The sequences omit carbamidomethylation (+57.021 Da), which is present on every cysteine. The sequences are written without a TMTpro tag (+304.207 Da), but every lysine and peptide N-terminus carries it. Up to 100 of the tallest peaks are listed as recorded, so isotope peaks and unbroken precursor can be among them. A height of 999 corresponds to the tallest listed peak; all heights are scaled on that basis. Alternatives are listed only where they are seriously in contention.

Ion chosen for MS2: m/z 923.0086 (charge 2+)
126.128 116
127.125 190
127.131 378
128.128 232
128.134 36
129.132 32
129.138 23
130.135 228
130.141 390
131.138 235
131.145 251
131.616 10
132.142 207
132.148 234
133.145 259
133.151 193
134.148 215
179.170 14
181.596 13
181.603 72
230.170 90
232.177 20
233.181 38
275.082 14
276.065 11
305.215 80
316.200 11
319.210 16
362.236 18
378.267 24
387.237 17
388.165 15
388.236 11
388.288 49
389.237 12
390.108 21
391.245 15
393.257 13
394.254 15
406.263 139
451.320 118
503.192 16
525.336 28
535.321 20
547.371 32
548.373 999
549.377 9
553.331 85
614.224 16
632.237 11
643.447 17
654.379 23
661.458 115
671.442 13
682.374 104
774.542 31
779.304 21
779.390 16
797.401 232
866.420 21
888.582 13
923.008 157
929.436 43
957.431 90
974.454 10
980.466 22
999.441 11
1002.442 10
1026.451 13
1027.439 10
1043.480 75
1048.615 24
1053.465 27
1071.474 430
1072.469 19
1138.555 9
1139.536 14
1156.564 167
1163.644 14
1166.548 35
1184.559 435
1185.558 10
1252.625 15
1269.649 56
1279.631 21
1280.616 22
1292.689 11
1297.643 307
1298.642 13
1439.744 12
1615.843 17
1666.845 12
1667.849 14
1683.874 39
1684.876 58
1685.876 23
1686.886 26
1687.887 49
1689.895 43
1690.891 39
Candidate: TFEDCNLLPK
Chance of being right: 0.99
Formula: C70[13C]14H135N15[15N]4O24S
Theoretical neutral mass: 1843.9999 Da
Precursor error: +1.5 ppm
Cleavages seen: 9 of 9
Organism: Mus musculus
Neutral mass: 1844.003 Da
Order not fixed by the main ion series: none
Peak assignments:
* 126.128 = reporter
* 127.125 = reporter
* 127.131 = reporter
* 128.128 = reporter
* 128.134 = reporter
* 129.132 = reporter
* 129.138 = reporter
* 130.135 = reporter
* 130.141 = reporter
* 131.138 = reporter
* 131.145 = reporter
* 132.142 = reporter
* 132.148 = reporter
* 133.145 = reporter
* 133.151 = reporter
* 134.148 = reporter
* 275.082 = internal CN
* 276.065 = internal DC
* 305.215 = tag ion
* 378.267 = a1+
* 388.165 = internal CNL
* 390.108 = internal DCN
* 406.263 = b1+
* 451.320 = y1+
* 503.192 = internal DCNL
* 525.336 = a2+
* 535.321 = b2-H2O+
* 548.373 = y2+
* 549.377 = y2+ 13C
* 553.331 = b2+
* 643.447 = y3-H2O+
* 654.379 = a3+
* 661.458 = y3+
* 682.374 = b3+
* 774.542 = y4+
* 779.390 = b4-H2O+
* 797.401 = b4+
* 888.582 = y5+
* 923.008 = p++
* 929.436 = a5+
* 957.431 = b5+
* 1043.480 = a6+
* 1048.615 = y6+
* 1053.465 = b6-H2O+
* 1071.474 = b6+
* 1072.469 = b6+ 13C
* 1156.564 = a7+
* 1163.644 = y7+
* 1166.548 = b7-H2O+
* 1184.559 = b7+
* 1185.558 = b7+ 13C
* 1269.649 = a8+
* 1279.631 = b8-H2O+
* 1280.616 = b8-NH3+
* 1292.689 = y8+
* 1297.643 = b8+
* 1298.642 = b8+ 13C
* 1439.744 = y9+

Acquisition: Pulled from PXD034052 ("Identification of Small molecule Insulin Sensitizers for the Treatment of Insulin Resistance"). The specimen is from Mus musculus. The sample: multiplex: pooled TMTpro-16plex channels of mixed experimental conditions. Enzyme: trypsin. For these measurements the instrument was Orbitrap Eclipse and fragmentation was done by HCD.